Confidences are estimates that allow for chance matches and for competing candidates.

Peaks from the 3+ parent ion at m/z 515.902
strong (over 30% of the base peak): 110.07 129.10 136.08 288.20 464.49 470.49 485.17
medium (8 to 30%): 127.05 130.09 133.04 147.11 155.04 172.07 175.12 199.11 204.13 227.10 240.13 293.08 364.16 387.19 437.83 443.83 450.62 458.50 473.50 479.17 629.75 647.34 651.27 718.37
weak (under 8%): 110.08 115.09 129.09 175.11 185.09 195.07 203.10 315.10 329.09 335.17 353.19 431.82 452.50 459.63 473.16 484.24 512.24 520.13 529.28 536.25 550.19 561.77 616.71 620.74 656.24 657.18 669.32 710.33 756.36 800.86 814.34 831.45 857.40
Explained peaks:
175.12	y1
288.20	y2
669.32	y5
335.17	y5++
756.36	y6
857.40	y7
629.75	b11++
620.74	b11-H2O++
110.07	immonium H
136.08	immonium Y
Suggested sequence: HGEYTTTSHEDIR
ID confidence: 0.90
Modifications: none | Molecular formula: C64H96N20O25 | Matched intensity: 24% | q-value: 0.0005 | Observed mass: 1544.684 Da

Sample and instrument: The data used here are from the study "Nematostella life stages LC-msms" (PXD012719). In terms of species, the sample is from Nematostella vectensis. Proteins were cut into peptides with trypsin. The instrument in this experiment was Q Exactive; ions were fragmented by HCD.